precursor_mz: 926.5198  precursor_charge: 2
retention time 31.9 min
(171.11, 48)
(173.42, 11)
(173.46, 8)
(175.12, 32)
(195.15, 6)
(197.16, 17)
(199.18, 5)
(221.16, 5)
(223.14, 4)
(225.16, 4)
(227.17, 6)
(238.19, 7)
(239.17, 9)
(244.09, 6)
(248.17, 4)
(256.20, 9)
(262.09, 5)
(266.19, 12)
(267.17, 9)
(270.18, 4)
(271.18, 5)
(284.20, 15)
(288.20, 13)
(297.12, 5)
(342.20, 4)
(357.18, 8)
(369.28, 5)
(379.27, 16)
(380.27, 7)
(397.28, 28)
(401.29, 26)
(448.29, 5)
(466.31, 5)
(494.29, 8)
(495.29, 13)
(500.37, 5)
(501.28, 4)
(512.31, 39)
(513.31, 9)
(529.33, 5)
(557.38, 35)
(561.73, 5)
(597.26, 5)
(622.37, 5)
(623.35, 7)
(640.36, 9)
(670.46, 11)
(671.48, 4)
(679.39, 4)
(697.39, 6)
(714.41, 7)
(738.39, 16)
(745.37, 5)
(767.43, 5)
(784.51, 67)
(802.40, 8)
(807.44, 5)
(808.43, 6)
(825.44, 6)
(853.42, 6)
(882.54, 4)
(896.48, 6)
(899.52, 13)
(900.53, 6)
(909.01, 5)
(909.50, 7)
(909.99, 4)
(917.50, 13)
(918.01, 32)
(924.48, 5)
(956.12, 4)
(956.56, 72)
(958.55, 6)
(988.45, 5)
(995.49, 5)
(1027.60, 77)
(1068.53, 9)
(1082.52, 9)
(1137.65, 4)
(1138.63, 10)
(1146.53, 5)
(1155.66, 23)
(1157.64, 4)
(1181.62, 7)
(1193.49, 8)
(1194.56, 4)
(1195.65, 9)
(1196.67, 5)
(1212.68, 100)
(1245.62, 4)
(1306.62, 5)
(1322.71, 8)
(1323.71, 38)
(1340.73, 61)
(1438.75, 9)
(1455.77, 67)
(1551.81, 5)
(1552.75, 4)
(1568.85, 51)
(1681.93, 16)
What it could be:
1. [+42.0106]-KLLDQGQAGDNIGVLLR (probable)
Mods: acetylation on the N-terminus
Chemical formula: C80H138N24O26
Error: +2.0 ppm
Protein: Elongation factor Tu (tuf, Q8R603)
Residues: 264-280
Neutral mass: 1851.025 Da
Order not fixed by the main ion series: G13-V14
Interpreted peaks:
* 171.11 = b1+
* 175.12 = y1+
* 244.09 = int. DQ
* 256.20 = a2+
* 266.19 = b2-H2O+
* 267.17 = b2-NH3+
* 270.18 = int. IGV
* 271.18 = y2-NH3+
* 284.20 = b2+
* 288.20 = y2+
* 342.20 = int. LLD
* 357.18 = int. LDQ
* 369.28 = a3+
* 379.27 = b3-H2O+
* 397.28 = b3+
* 401.29 = y3+
* 494.29 = b4-H2O+
* 495.29 = b4-NH3+
* 512.31 = b4+
* 557.38 = y5+
* 623.35 = b5-NH3+
* 640.36 = b5+
* 670.46 = y6+
* 679.39 = b6-H2O+
* 697.39 = b6+
* 784.51 = y7+
* 807.44 = b7-H2O+
* 808.43 = b7-NH3+
* 825.44 = b7+
* 896.48 = b8+
* 899.52 = y8+
* 917.50 = precursor-H2O++
* 918.01 = precursor-NH3++
* 956.56 = y9+
* 1027.60 = y10+
* 1068.53 = b10+
* 1137.65 = y11-H2O+
* 1138.63 = y11-NH3+
* 1155.66 = y11+
* 1195.65 = y12-NH3+
* 1212.68 = y12+
* 1322.71 = y13-H2O+
* 1323.71 = y13-NH3+
* 1340.73 = y13+
* 1438.75 = y14-NH3+
* 1455.77 = y14+
* 1551.81 = y15-NH3+
* 1568.85 = y15+
* 1681.93 = y16+

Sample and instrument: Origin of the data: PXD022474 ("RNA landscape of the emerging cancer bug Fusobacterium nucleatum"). The origin of the sample is Fusobacterium nucleatum subsp. nucleatum ATCC 23726. The sample was digested using trypsin. Data were collected with HCD fragmentation on Orbitrap Fusion.